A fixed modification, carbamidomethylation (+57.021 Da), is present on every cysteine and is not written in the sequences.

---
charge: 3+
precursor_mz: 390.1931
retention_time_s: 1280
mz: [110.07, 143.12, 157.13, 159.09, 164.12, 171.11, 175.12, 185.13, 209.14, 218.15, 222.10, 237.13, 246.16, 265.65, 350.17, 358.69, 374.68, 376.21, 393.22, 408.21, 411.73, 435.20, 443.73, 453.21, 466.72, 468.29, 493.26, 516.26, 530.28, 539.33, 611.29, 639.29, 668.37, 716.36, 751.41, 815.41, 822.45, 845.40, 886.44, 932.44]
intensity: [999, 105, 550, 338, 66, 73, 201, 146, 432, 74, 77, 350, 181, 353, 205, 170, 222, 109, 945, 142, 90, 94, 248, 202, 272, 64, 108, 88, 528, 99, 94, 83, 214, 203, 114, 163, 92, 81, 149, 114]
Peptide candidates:
1. HVSEWHFAR [very strong]
Modified residues: none
Error: +0.1 ppm
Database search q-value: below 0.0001
Source protein: Neutral endopeptidase (pepO, A0A0D8FS07)
Residues: 419-427
Measured neutral mass: 1167.557 Da
Residues the ladder does not order: none
Annotation: imm(H) (110.07), imm(W) (159.09), y(1) (175.12), a(2) (209.14), b(2) (237.13), y(2) (246.16), y(4)²⁺ (265.65), y(5)-NH3²⁺ (350.17), y(5)²⁺ (358.69), y(3) (393.22), b(4)-H2O (435.20), b(4) (453.21), y(7)²⁺ (466.72), y(8)²⁺ (516.26), y(4) (530.28), a(5) (611.29), b(5) (639.29), y(5) (716.36), y(6) (845.40), y(7) (932.44)
Likely interfering peptide: AIVAM[Oxidation]EAHLAK [z=3] - b(2) (185.13), y(2) (218.15), y(4) (468.29), y(5) (539.33), y(6) (668.37), y(7) (815.41), y(8) (886.44)

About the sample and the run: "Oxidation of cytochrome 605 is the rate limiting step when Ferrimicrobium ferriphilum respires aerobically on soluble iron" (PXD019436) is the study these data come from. Sampled organism(s): Ferrimicrobium acidiphilum DSM 19497. Sample conditions: strain: DSM 19497; material: cells. Cleaved with trypsin. Recorded with HCD fragmentation (instrument: Orbitrap Fusion).